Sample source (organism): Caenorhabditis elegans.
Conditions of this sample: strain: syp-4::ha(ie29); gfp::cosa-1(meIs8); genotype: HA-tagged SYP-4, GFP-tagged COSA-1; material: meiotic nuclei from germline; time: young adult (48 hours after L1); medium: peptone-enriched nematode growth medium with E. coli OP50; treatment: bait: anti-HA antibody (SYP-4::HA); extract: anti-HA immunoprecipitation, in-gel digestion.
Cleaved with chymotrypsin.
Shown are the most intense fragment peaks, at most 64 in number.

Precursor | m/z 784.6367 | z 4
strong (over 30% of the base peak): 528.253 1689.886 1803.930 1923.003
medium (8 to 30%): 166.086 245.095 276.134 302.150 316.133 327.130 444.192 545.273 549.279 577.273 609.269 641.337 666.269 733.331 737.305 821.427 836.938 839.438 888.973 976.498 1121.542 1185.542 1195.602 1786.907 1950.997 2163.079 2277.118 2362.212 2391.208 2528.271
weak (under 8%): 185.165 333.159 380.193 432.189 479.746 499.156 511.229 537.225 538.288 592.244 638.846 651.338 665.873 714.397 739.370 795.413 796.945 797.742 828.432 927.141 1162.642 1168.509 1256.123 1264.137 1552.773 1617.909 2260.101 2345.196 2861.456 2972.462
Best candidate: NARADLPTHVVRMLDNFPDNLHPM[+15.9949]AQF - 0.99
Modified residues: oxidation on M24; Theoretical neutral mass: 3134.5178 Da; Error: -0.0 ppm; Share of listed intensity explained: 72%; Bond coverage: 14 of 26; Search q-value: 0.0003
Fragment ions:
166.086: y1+
609.269: y5+
1185.542: y10+
528.253: b5+
641.337: b6+
839.438: b8+
976.498: b9+
538.288: b10++
665.873: b12++
1689.886: b15+
1803.930: b16+
1950.997: b17+
2163.079: b19+
2277.118: b20+
1195.602: b21++
1264.137: b22++
276.134: y2-H2O+
545.273: y5-CH4SO+
592.244: y5-NH3+
795.413: y7-CH4SO+
1121.542: y10-CH4SO+
1168.509: y10-NH3+
511.229: b5-NH3+
821.427: b8-H2O+
479.746: b9-H2O++
836.938: b15-NH3++
1786.907: b16-NH3+
2260.101: b20-NH3+
1923.003: a17+
245.095: internal PM[+15.9949]
316.133: internal PM[+15.9949]A
327.130: internal PDN
444.192: internal PM[+15.9949]AQ
577.273: internal PDNLH